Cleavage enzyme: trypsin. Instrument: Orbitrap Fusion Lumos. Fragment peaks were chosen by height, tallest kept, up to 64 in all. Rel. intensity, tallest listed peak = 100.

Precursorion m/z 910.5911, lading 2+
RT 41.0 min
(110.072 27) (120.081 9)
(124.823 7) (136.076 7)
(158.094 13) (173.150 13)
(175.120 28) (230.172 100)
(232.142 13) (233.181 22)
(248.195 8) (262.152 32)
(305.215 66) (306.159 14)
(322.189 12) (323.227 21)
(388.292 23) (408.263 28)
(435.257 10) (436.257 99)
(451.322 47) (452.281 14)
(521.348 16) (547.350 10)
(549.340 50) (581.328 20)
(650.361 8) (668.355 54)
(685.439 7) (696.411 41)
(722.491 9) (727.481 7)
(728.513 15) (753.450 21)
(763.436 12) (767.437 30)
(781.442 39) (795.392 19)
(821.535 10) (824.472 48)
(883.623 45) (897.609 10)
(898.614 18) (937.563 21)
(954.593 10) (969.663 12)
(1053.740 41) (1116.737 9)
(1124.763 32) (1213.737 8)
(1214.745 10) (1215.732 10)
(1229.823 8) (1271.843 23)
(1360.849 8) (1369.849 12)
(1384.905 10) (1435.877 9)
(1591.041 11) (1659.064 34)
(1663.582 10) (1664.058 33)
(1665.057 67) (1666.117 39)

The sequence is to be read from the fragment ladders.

Precursor m/z 910.5911 at 2+ works out to 1819.168 Da neutral mass.

With water plus a proton (19.018) as the starting point, the y ladder from the C-terminus reads:
y1 451.322: +432.304 = K(+304.21)
y2 883.623: +432.301 = K(+304.21)
y4 1053.740: +170.117 = possibly A + V, or G + L/I
y5 1124.763: +71.023 = A
y6 1271.843: +147.080 = F
What is left from the last y ion to MH+: 548.33 = possibly F + P, or L/I + M, after taking off the terminal +304.21

b series | from N-terminus | start H+ (1.007):
b1 436.257: +435.250 = M with the terminal +304.21
b2 549.340: +113.083 = L/I
b3 696.411: +147.071 = F
b4 767.437: +71.026 = A
b5 824.472: +57.035 = G
b6 937.563: +113.091 = L/I
b7 1369.849: +432.286 = K(+304.21)
MH+ minus water minus the last b ion: 432.32 = K(+304.21)

The matching sequence is (tmtpro)-MIFAGIK(tmtpro)K(tmtpro), which has a calculated mass of 1819.158 Da. Note that the steps do not separate L from I.

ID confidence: 99%
Ions assigned: 436.26: b1, 305.22: whole tag, 549.34: b2, 824.47: b5, 451.32: y1, 883.62: y2, 696.41: b3, 1053.74: y4, 1124.76: y5, 767.44: b4, 408.26: a1, 1271.84: y6, 937.56: b6, 521.35: a2, 1369.85: b7, 1384.91: y7, 120.08: imm F, 685.44: b7++